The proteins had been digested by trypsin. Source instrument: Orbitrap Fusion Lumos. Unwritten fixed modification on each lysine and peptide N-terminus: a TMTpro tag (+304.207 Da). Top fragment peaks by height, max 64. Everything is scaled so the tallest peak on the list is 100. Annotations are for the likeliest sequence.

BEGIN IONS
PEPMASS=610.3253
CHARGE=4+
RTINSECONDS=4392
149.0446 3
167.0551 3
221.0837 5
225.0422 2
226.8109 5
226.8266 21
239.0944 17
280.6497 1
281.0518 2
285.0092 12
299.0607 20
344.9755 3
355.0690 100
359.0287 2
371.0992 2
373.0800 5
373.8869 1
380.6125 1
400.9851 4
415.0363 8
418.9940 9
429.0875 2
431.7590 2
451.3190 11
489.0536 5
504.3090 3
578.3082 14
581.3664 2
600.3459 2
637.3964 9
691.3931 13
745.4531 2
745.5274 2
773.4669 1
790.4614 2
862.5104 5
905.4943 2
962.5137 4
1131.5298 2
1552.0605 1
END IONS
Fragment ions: 451.3190 -> y1 +K, 637.3964 -> y2 +W, 862.5104 -> y4 +PQ, 431.7590 -> y4 2+, 578.3082 -> b3 +ASD, 691.3931 -> b4 +L, 790.4614 -> b5 +V, 905.4943 -> b6 +D, 962.5137 -> b7 +G
Match: ASDLVDGLGESNNPQWK (99%)
Modified residues: only the fixed ones
Molecular formula: C94[13C]14H170N24[15N]4O35
Monoisotopic mass: 2437.2734 Da
Precursor mass error: -0.6 ppm
Explained intensity: 20%
Cleavages seen: 8 of 16
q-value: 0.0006